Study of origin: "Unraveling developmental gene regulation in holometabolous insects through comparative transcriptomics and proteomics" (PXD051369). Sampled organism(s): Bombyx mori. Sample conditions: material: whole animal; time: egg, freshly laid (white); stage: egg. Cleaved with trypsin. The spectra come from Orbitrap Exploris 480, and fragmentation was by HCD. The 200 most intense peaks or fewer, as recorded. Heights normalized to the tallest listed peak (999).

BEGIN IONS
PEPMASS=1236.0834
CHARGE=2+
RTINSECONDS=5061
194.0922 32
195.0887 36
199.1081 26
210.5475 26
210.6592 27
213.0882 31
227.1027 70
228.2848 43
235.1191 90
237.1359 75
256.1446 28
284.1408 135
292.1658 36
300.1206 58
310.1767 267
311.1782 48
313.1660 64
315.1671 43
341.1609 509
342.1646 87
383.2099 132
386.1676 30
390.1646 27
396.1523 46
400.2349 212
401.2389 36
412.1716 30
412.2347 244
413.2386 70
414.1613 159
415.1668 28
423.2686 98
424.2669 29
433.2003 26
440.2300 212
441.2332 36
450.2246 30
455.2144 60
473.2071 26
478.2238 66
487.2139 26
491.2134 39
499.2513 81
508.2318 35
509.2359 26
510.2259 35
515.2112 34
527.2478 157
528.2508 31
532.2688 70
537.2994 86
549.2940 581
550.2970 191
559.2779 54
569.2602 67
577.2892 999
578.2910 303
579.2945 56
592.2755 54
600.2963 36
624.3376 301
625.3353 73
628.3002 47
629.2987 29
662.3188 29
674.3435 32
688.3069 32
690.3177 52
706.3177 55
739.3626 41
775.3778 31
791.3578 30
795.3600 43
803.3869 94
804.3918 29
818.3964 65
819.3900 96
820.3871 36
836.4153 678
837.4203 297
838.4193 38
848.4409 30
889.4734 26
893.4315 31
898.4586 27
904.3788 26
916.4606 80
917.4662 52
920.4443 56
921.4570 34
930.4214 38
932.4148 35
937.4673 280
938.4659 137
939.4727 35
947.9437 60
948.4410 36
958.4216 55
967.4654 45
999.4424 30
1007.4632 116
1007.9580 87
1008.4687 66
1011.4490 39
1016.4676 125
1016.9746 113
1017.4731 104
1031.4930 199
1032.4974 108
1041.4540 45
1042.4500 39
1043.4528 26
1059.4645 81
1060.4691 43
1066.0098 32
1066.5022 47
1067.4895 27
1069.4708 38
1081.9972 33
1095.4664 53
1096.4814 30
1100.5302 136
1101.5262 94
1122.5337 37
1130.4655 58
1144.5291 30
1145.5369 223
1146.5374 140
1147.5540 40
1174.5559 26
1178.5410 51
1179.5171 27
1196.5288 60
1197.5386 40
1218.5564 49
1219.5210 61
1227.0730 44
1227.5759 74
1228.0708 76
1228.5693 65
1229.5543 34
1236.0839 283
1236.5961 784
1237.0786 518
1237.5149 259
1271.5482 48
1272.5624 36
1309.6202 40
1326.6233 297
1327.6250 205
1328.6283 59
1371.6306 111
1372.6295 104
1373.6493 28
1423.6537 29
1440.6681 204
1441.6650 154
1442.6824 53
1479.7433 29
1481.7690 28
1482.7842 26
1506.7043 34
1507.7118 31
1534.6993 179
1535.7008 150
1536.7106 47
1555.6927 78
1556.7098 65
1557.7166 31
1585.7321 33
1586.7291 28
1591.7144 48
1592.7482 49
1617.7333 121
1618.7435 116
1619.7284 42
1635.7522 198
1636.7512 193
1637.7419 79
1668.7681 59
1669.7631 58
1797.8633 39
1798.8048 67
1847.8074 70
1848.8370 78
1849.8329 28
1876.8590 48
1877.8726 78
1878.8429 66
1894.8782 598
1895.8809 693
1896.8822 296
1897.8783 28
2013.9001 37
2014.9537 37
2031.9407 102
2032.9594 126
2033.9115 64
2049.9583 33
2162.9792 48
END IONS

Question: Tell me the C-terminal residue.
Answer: K = lysine.

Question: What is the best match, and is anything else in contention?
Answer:
* GPWVHPEIDNPEYTPDSNLYK, probability 99%

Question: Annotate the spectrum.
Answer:
  577.2892 b5
  1236.5961 precursor^2 M+1
  1895.8809 y16 M+1
  836.4153 y7
  1894.8782 y16
  549.2940 a5
  341.1609 b3
  578.2910 b5 M+1
  624.3376 y5
  837.4203 y7 M+1
  1326.6233 y11
  1896.8822 y16 M+2
  1236.0839 precursor^2
  937.4673 y8
  310.1767 y2
  412.2347 a4
  1145.5369 b10
  440.2300 b4
  1327.6250 y11 M+1
  1440.6681 y12
  1031.4930 b9
  1635.7522 b14
  1636.7512 b14 M+1
  550.2970 a5 M+1
  1534.6993 b13
  414.1613 int. PDSN
  527.2478 int. PDSNL
  1441.6650 y12 M+1
  1535.7008 b13 M+1
  1146.5374 b10 M+1
  938.4659 y8 M+1
  1100.5302 y9
  284.1408 int. PW
  383.2099 int. PWV
  2032.9594 y17 M+1
  1016.4676 y17^2
  1617.7333 b14-H2O
  1007.4632 y17-H2O^2
  1618.7435 b14-H2O M+1
  1016.9746 y17^2 M+1
  1371.6306 b12
  1032.4974 b9 M+1
  1017.4731 y17^2 M+2
  1372.6295 b12 M+1
  2031.9407 y17
  819.3900 y7-NH3
  1101.5262 y9 M+1
  803.3869 b7
  235.1191 int. HP
  1007.9580 y17-H2O^2 M+1
  342.1646 b3 M+1
  537.2994 y4
  916.4606 b8
  1637.7419 b14 M+2
  1555.6927 y13
  1877.8726 y16-NH3
  1228.0708 precursor-NH3^2 M+1
  237.1359 int. VH
  1227.5759 precursor-NH3^2
  625.3353 y5 M+1
  227.1027 int. PE
  1847.8074 b16
  413.2386 a4 M+1
  569.2602 int. PEIDN
  1008.4687 y17-H2O^2 M+2
  1228.5693 precursor-NH3^2 M+2
  818.3964 y7-H2O
  313.1660 a3
  455.2144 int. PEID
  947.9437 y16^2
  1668.7681 y14
  1328.6283 y11 M+2
  300.1206 int. PDS
  1669.7631 y14 M+1
  579.2945 b5 M+2
  920.4443 y8-NH3
  559.2779 b5-H2O
  917.4662 b8 M+1
  1876.8590 y16-H2O
  311.1782 y2 M+1
  1066.5022 y18^2 M+1
  1536.7106 b13 M+2
  1227.0730 precursor-H2O^2
  315.1671 int. SNL
  739.3626 y6
  491.2134 int. PEYT
  838.4193 y7 M+2
  2013.9001 y17-H2O
  292.1658 y2-H2O
  441.2332 b4 M+1
  948.4410 y16^2 M+1
  820.3871 y7-NH3 M+1
  939.4727 y8 M+2
  1229.5543 y10
  1506.7043 a13
  674.3435 b6
  1066.0098 y18^2
  528.2508 int. PDSNL M+1
  213.0882 int. PD
  1507.7118 a13 M+1
  1423.6537 y12-NH3
  804.3918 b7 M+1
  1897.8783 y16 M+3
  256.1446 int. PW-CO
  415.1668 int. PDSN M+1
  390.1646 int. PEY
  898.4586 b8-H2O
  199.1081 int. TP

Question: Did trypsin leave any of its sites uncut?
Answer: Missed sites: 0.